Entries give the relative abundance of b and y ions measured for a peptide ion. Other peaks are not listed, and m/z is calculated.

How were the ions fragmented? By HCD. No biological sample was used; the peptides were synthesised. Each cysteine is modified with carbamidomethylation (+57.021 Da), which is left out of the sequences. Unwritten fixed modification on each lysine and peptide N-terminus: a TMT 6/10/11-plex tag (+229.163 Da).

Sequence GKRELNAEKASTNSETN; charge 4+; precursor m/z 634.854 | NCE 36
133.06  34 "y1", 234.11  24 "y2", 310.54  1 "b4^3+", 400.78  1 "b3^2+"
452.94  1 "b8^3+", 465.30  2 "b4^2+", 595.70  8 "b10^3+", 624.71  10 "b11^3+"
658.40  12 "b12^3+", 678.90  2 "b8^2+", 696.41  50 "b13^3+", 725.42  39 "b14^3+"
768.44  100 "b15^3+", 802.12  18 "b16^3+"

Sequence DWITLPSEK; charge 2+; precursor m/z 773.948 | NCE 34
345.20  36 "b1", 376.28  20 "y1", 505.32  5 "y2", 531.28  30 "b2"
592.35  5 "y3", 644.36  32 "b3", 689.40  100 "y4", 745.41  36 "b4"
802.49  18 "y5", 858.49  36 "b5", 903.53  30 "y6", 1016.62  9 "y7"
1042.58  1 "b7", 1171.62  3 "b8", 1202.70  8 "y8"

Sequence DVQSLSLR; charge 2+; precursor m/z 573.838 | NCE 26
175.12  100 "y1", 288.20  8 "y2", 345.20  54 "b1", 375.24  6 "y3"
444.27  18 "b2", 488.32  6 "y4", 572.32  20 "b3", 659.36  23 "b4"
703.41  17 "y6", 772.44  28 "b5", 802.48  35 "y7", 859.47  37 "b6"
972.56  24 "b7"

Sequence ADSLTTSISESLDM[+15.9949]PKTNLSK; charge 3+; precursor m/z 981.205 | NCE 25
301.21  5 "b1", 376.28  13 "y1", 416.23  24 "b2", 463.31  6 "y2"
503.27  3 "b3", 616.35  9 "b4", 623.40  21 "y7^2+", 696.92  100 "y8^2+"
717.40  6 "b5", 754.43  8 "y9^2+", 791.48  4 "y5", 818.45  6 "b6"
854.49  9 "y11^2+", 905.48  4 "b7", 919.01  3 "y12^2+", 962.53  26 "y13^2+"
1018.56  7 "b8", 1019.07  3 "y14^2+", 1062.58  6 "y15^2+", 1076.07  8 "b16^2+"
1105.59  4 "b9", 1113.11  4 "y16^2+", 1126.59  4 "b17^2+", 1183.61  4 "b18^2+"
1234.64  6 "b10", 1240.15  5 "b19^2+", 1245.79  8 "y7", 1263.69  17 "y19^2+"
1283.67  5 "b20^2+", 1321.20  4 "y20^2+", 1321.67  6 "b11", 1549.78  29 "b13"